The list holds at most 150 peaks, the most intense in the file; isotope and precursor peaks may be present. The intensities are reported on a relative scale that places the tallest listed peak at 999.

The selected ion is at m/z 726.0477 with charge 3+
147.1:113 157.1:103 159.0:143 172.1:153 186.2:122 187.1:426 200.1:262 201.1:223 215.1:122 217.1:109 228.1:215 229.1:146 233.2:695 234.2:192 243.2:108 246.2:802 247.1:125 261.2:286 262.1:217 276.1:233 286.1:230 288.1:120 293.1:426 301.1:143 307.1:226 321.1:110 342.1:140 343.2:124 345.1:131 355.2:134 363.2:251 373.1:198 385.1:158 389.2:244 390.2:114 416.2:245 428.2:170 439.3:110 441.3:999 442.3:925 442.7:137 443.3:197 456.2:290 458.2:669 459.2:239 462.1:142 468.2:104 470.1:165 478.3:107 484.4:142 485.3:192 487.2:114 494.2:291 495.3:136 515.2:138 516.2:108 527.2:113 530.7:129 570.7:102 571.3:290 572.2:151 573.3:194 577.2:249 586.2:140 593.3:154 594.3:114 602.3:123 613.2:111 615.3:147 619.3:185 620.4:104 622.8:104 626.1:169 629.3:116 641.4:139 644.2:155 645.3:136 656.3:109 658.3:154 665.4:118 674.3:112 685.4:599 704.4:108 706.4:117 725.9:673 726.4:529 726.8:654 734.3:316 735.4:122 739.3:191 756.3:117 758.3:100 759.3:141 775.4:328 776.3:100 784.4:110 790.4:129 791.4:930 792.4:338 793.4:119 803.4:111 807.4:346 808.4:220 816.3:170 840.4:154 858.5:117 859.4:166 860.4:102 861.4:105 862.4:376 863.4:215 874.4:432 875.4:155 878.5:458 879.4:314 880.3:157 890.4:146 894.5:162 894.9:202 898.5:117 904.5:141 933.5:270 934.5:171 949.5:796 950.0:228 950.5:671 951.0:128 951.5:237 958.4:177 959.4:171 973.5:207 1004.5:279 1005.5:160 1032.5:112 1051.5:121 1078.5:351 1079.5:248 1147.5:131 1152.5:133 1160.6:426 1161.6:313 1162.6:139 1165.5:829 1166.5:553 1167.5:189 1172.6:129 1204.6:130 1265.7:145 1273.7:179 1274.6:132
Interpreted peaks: 246.2: y2 +AR, 458.2: y4 +PD, 571.3: y5 +I, 734.3: y6 +Y, 791.4: y7 +G, 862.4: y8 +A, 933.5: y9 +A, 1004.5: y10 +A, 1160.6: y12 +GV, 1273.7: y13 +I, 894.5: y17 2+, 261.2: b2 +IF, 389.2: b3 +Q, 1172.6: b10, 803.4: b15 2+, 157.1: y1-H2O, 228.1: y2-H2O, 243.2: b2-H2O, 233.2: a2, 459.2: y4 isotope, 735.4: y6 isotope, 792.4: y7 isotope, 863.4: y8 isotope, 934.5: y9 isotope, 1005.5: y10 isotope, 1161.6: y12 isotope, 1274.6: y13 isotope
Rank 1: IFQVDYHIGVAAAGYIPDAR [secure, 99%]
Modified residues: none
Elemental formula: C101H150N26O28
Calculated monoisotopic mass: 2175.1113 Da
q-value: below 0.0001
Taxon: Nitrosopumilus maritimus
Measured neutral mass: 2175.121 Da

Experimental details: Species: Nitrosopumilus maritimus SCM1. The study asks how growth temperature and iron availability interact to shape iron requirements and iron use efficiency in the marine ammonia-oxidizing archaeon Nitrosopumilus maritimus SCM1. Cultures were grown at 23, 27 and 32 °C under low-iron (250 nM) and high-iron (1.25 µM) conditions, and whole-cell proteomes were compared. Sample conditions: strain: SCM1; material: whole cells; medium: trace metal clean medium with 1 mM ammonia. Protease for the digest: trypsin. Spectra were acquired on Orbitrap Fusion. Fragment tolerance: 0.5 m/z.